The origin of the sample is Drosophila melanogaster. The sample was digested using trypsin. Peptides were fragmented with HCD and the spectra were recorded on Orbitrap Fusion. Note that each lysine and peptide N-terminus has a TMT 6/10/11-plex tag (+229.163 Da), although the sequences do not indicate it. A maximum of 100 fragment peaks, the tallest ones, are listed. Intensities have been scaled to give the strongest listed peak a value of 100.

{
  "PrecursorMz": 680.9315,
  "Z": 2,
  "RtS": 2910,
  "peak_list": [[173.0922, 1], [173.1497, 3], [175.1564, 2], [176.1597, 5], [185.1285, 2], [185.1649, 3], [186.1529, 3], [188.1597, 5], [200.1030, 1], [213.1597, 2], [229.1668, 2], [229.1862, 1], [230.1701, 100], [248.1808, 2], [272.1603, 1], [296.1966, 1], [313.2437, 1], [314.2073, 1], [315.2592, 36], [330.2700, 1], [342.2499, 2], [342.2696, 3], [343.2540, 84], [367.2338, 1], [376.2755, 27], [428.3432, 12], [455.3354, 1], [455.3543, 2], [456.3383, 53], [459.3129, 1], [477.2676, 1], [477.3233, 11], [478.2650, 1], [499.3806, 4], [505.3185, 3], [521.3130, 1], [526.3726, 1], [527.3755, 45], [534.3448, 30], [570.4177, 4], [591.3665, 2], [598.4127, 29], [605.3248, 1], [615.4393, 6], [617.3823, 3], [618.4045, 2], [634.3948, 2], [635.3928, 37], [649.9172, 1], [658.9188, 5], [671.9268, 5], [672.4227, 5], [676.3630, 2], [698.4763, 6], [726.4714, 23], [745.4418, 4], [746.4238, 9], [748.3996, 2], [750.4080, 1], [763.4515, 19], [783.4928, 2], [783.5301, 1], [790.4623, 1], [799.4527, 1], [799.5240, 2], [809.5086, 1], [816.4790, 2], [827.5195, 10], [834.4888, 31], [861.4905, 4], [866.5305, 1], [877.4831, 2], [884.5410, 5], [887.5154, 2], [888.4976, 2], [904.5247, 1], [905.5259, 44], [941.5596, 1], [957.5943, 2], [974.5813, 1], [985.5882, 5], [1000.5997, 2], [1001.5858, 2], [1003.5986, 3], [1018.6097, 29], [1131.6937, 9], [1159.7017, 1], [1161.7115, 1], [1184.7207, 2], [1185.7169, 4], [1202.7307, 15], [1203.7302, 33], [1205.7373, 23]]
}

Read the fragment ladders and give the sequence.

At charge 2+, a precursor m/z of 680.9315 gives a neutral mass of 1359.848 Da.

Stepping through the y ions from the C-terminus, beginning from water plus a proton (19.018):
y1 376.2755: +357.2577 = K(+229.16)
y2 477.3233: +101.0478 = T
y3 534.3448: +57.0215 = G
y4 635.3928: +101.0480 = T
y5 763.4515: +128.0587 = Q
y6 834.4888: +71.0373 = A
y7 905.5259: +71.0371 = A
y8 1018.6097: +113.0838 = L/I
Going from the last y ion to the whole peptide (MH+): 342.25 = L/I with the terminal +229.16

b series, read from the N-terminus, starting from a proton (1.007):
b1 343.2540: +342.2467 = L/I with the terminal +229.16
b2 456.3383: +113.0843 = L/I
b3 527.3755: +71.0372 = A
b4 598.4127: +71.0372 = A
b5 726.4714: +128.0587 = Q
b6 827.5195: +101.0481 = T
b7 884.5410: +57.0215 = G
b8 985.5882: +101.0472 = T
Delta mass, final b ion to full peptide (MH+ minus water): 357.26 = K(+229.16)

The assignment is LIAAQTGTK, and calculation gives its mass as 1359.849 Da. The mass differences alone cannot distinguish L from I.

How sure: very strong, 99%
Peak assignments: 376.2755 y1, 477.3233 y2, 534.3448 y3, 635.3928 y4, 763.4515 y5, 834.4888 y6, 905.5259 y7, 1018.6097 y8, 343.2540 b1, 456.3383 b2, 527.3755 b3, 598.4127 b4, 726.4714 b5, 827.5195 b6, 884.5410 b7, 985.5882 b8, 459.3129 y2-H2O, 617.3823 y4-H2O, 745.4418 y5-H2O, 746.4238 y5-NH3, 816.4790 y6-H2O, 887.5154 y7-H2O, 888.4976 y7-NH3, 1000.5997 y8-H2O, 1001.5858 y8-NH3, 809.5086 b6-H2O, 866.5305 b7-H2O, 315.2592 a1, 428.3432 a2, 499.3806 a3, 570.4177 a4, 698.4763 a5, 799.5240 a6, 957.5943 a8, 671.9268 precursor-H2O 2+, 672.4227 precursor-NH3 2+, 185.1285 int IA, 200.1030 int AQ, 230.1701 tag ion